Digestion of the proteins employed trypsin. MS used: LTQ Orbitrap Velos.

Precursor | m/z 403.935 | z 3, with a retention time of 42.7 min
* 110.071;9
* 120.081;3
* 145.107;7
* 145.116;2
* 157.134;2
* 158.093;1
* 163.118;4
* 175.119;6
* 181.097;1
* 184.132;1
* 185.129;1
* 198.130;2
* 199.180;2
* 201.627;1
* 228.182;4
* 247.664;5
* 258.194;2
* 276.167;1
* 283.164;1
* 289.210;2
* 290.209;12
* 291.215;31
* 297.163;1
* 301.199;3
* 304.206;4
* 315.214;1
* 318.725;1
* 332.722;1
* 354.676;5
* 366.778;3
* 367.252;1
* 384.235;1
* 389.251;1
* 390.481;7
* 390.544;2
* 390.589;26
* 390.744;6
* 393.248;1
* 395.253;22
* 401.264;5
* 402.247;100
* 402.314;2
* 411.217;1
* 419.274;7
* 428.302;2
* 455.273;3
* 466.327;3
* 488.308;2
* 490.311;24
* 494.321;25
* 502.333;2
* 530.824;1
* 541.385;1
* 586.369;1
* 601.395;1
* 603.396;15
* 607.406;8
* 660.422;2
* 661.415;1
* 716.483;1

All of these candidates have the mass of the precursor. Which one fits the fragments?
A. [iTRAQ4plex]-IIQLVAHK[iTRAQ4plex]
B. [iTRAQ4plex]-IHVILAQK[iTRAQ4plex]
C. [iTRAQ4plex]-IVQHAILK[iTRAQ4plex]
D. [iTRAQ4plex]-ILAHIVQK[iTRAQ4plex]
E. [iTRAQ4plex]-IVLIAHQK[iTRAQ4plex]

[iTRAQ4plex]-IHVILAQK[iTRAQ4plex] (B).

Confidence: confident
Ion assignments: 110.071 = H immonium, 145.107 = cleaved tag, 157.134 = internal LA-CO, 185.129 = internal LA, 198.130 = b2++, 201.627 = y2-NH3++, 247.664 = b3++, 258.194 = b1, 291.215 = y1, 304.206 = b4++, 395.253 = b2, 401.264 = y2-H2O, 402.247 = y2-NH3, 419.274 = y2, 466.327 = a3, 490.311 = y3, 494.321 = b3, 586.369 = y4-NH3, 603.396 = y4, 607.406 = b4, 716.483 = y5